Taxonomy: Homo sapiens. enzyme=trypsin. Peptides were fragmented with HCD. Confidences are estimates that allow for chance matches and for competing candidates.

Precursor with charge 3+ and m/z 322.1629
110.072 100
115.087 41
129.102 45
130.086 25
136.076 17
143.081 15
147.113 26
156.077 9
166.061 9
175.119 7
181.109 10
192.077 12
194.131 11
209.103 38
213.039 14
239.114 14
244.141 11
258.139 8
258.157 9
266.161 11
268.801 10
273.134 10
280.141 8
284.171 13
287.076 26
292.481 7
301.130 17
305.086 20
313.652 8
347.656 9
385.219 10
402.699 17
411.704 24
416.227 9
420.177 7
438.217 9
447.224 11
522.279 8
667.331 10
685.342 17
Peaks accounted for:
y1 +K 147.113
y2 +H 284.171
y3 +T 385.219
y4 +H 522.279
y5 +Y 685.342
y6 2+ +H 411.704
y7 2+ +A 447.224
b2 +AA 143.081
b3 +H 280.141
y1-H2O 129.102
y1-NH3 130.086
y2-H2O 266.161
y5-H2O 667.331
y6-H2O 2+ 402.699
y7-H2O 2+ 438.217
a2 115.087
int. AH-CO 181.109
int. AH 209.103
int. HT 239.114
int. HY-CO 273.134
int. HY 301.130
immonium H 110.072
immonium Y 136.076
Shortlist:
1) AAHYHTHK | firm, 99%
PTMs: none
Chemical formula: C43H61N15O11
Share of listed intensity explained: 73%
Protein match: Protein S100-A12 (S100A12, P80511)
Organism: Homo sapiens